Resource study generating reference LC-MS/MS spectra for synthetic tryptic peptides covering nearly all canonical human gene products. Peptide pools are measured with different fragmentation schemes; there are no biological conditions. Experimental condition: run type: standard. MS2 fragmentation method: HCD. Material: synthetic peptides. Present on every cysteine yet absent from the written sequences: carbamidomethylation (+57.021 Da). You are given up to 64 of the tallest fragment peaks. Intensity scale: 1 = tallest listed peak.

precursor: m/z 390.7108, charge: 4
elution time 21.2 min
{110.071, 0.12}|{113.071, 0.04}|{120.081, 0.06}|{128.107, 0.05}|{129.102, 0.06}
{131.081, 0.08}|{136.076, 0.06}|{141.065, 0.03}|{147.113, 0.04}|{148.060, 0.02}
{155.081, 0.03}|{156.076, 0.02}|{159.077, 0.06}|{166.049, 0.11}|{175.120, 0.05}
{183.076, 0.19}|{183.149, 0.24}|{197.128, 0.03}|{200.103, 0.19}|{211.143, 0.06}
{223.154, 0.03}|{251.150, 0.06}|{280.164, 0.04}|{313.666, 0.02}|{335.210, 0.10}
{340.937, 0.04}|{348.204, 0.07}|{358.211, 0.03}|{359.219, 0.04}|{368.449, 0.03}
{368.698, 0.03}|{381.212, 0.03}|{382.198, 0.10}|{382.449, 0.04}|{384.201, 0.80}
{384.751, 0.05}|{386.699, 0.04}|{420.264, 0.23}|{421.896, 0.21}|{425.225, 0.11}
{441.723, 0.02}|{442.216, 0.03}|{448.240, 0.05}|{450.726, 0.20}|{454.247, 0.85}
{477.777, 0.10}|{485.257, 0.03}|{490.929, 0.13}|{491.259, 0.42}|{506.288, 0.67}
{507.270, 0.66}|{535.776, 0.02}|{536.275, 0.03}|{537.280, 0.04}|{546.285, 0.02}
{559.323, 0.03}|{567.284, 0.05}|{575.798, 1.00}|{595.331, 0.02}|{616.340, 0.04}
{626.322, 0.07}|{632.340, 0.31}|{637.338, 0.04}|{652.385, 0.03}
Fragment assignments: 175.120 y1 +R, 386.699 y6++, 450.726 y7++ +Q, 507.270 y8++ +L, 575.798 y9++ +H, 384.201 y9+++, 632.340 y10++ +L, 421.896 y10+++, 454.247 y11+++ +P, 340.937 y11++++, 200.103 b2 +AQ, 595.331 y5-NH3, 441.723 y7-H2O++, 442.216 y7-NH3++, 567.284 y9-NH3++, 183.076 b2-NH3, 183.149 int PL-CO, 211.143 int PL, 223.154 int LH-CO, 251.150 int LH, 348.204 int PLH, 110.071 imm H
Best candidate: AQPLHLQCPRSPR
Confidence in the match: 99%
Runners-up: none in contention
Modifications: only the fixed ones | Calculated monoisotopic mass: 1558.8151 Da | Precursor mass error: -0.6 ppm | Cleavages seen: 7 of 12 | Measured neutral mass: 1558.814 Da